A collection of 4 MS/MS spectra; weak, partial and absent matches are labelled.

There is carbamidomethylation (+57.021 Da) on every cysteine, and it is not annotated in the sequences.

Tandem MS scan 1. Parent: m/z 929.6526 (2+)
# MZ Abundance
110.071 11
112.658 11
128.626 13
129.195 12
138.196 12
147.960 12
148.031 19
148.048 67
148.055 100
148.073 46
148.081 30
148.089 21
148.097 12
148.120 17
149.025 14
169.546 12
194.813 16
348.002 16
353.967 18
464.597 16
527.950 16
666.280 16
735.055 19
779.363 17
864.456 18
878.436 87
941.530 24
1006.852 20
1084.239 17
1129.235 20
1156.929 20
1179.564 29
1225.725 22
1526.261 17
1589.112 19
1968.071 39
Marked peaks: none made
Proposed peptide: no peptide assigned

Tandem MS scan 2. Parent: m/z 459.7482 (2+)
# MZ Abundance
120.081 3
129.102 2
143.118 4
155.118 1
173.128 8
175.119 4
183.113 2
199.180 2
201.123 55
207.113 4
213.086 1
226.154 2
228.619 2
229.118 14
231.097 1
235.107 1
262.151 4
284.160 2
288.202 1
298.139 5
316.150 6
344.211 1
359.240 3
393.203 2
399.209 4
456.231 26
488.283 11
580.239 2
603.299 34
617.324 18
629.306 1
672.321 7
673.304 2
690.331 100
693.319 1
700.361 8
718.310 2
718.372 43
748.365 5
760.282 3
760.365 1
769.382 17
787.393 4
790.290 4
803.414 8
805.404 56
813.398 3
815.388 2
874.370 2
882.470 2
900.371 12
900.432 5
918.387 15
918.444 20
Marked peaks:
* 173.128 = a2
* 175.119 = y1
* 183.113 = b2-H2O
* 201.123 = b2
* 284.160 = b3-H2O
* 288.202 = y2
* 359.240 = y3
* 488.283 = y4
* 617.324 = y5
* 700.361 = y6-H2O
* 718.372 = y6
* 787.393 = y7-H2O
* 805.404 = y7
Proposed peptide: ISTEEAIR - 99%
Error: +0.0 ppm; Intensity explained: 40%; Backbone bonds with an ion: 7 of 7; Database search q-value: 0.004

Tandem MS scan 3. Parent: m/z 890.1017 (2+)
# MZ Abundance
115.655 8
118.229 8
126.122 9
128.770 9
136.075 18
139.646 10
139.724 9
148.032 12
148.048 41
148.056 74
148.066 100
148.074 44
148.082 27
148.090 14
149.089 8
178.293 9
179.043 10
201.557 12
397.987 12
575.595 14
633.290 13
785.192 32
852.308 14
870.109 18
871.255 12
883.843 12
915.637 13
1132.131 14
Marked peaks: none made
Proposed peptide: unassigned

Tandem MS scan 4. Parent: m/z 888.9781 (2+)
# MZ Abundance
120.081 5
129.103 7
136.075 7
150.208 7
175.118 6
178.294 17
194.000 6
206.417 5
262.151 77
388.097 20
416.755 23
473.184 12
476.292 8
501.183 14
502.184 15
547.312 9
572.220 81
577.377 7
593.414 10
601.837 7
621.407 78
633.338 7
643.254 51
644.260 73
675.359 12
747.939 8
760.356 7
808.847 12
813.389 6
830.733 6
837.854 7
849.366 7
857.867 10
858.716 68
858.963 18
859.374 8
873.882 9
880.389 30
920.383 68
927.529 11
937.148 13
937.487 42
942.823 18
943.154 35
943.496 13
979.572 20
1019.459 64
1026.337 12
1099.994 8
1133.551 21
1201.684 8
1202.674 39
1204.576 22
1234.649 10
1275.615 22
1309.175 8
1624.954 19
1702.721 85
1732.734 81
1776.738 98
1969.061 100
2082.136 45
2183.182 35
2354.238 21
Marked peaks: none made
Proposed peptide: unassigned

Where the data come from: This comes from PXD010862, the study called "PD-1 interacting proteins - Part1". The sample originates from Mus musculus. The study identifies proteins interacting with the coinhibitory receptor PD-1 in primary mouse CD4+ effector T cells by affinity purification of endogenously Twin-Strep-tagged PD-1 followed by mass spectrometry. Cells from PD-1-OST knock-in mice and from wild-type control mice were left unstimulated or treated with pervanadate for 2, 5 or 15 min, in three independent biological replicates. Short-term expanded CD4+ T cells were lysed in n-dodecyl-β-maltoside buffer. Affinity purification was on Strep-Tactin beads with D-biotin elution, then tryptic digestion. Analysis was on an Orbitrap Fusion Lumos using DDA HCD for the spectral library and SWATH-MS for quantification. The protease used was trypsin. The instrument was Orbitrap Fusion Lumos. Peaks come from MaxQuant's processed lists, in which most multiply charged fragments are given as 1+.